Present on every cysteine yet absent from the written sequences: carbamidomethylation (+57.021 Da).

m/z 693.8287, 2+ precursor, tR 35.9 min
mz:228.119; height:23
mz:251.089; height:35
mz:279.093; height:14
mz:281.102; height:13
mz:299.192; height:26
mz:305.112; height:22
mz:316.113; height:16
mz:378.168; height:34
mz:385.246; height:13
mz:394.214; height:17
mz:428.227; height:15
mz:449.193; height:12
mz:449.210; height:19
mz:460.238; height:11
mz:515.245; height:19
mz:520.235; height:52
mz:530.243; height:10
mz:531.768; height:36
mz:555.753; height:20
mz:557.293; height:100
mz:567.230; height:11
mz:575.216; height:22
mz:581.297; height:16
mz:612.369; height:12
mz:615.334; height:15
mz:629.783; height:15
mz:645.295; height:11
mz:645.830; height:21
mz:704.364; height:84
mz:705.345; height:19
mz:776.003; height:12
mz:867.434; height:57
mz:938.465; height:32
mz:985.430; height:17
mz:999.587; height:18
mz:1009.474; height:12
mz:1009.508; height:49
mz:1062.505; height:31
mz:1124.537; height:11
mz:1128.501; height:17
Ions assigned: y4 = 460.238, y5 +P = 557.293, y6 +F = 704.364, y7 +Y = 867.434, y8 +A = 938.465, y9 +A = 1009.508, b2 +DY = 279.093, b3 +V = 378.168, b4 +A = 449.210, b5 +A = 520.235
Hits:
* DYVAAYFPPESK, probability 99%
Elemental formula: C66H91N13O20; Precursor error: -5.4 ppm; Cleavages seen: 7 of 11; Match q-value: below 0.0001; From protein: Zinc metalloprotease (CCNA_03619, A0A0H3CCN8); Protein positions: 393-404; Species: Caulobacter vibrioides; Precursor neutral mass: 1385.643 Da; Stretches of unproven order: D1-Y2, P9-K12

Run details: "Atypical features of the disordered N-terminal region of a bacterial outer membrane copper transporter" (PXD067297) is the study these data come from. Derived from Caulobacter vibrioides NA1000. Recorded for this sample: strain: NA1000; medium: PYE. Peptides were produced with trypsin as the protease. Instrument of acquisition: timsTOF Pro.